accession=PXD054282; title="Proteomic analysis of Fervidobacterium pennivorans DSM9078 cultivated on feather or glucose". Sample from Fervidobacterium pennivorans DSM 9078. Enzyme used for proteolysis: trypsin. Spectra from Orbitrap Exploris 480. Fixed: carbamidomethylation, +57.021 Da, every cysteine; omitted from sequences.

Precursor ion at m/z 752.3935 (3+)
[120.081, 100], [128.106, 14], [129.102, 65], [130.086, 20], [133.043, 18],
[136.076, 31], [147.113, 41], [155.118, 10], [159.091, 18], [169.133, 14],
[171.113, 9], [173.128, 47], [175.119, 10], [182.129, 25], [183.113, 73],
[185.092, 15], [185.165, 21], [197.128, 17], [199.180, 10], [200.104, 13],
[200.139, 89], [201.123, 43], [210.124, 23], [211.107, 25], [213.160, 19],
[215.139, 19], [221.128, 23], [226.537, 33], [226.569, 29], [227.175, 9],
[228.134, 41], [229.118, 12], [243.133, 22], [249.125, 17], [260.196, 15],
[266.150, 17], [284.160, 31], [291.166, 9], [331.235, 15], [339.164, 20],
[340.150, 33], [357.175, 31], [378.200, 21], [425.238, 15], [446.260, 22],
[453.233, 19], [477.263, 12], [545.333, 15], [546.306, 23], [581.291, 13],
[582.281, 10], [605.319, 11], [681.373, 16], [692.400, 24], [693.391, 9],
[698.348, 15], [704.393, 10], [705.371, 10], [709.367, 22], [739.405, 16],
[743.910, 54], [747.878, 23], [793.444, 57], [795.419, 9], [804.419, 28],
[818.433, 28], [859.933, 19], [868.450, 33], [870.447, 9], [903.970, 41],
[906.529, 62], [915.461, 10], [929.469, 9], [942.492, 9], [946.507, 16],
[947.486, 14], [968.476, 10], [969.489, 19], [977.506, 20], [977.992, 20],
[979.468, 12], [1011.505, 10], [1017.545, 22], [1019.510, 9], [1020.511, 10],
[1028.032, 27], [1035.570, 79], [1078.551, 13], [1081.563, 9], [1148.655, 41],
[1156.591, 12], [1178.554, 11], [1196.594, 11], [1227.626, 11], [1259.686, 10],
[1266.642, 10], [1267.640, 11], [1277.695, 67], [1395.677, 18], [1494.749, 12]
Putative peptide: VTTFAQLVEGQLQNVQVSGSK with a sodium ion in place of a proton (+21.982 Da) (unlocalised) (strong, 90%)
Precursor neutral mass: 2254.159 Da
Fragment matches: 147.11 is y1+ +K; 291.17 is y3+ +GS; 378.20 is y4+ +S; 477.26 is y5+ +V; 605.32 is y6+ +Q; 704.39 is y7+ +V; 818.43 is y8+ +N; 946.51 is y9+ +Q; 1395.68 is y13+; 698.35 is y13++; 1494.75 is y14+ +V; 747.88 is y14++; 804.42 is y15++ +L; 868.45 is y16++ +Q; 903.97 is y17++ +A; 977.51 is y18++ +F; 1028.03 is y19++ +T; 1078.55 is y20++ +T; 201.12 is b2+ +VT; 1011.51 is b9+; 1196.59 is b11+ +GQ; 129.10 is y1-H2O+; 130.09 is y1-NH3+; 929.47 is y9-NH3+; 1227.63 is y12-NH3+; 795.42 is y15-H2O++; 859.93 is y16-NH3++; 1019.51 is y19-NH3++; 183.11 is b2-H2O+; 284.16 is b3-H2O+; 173.13 is a2+; 120.08 is immonium F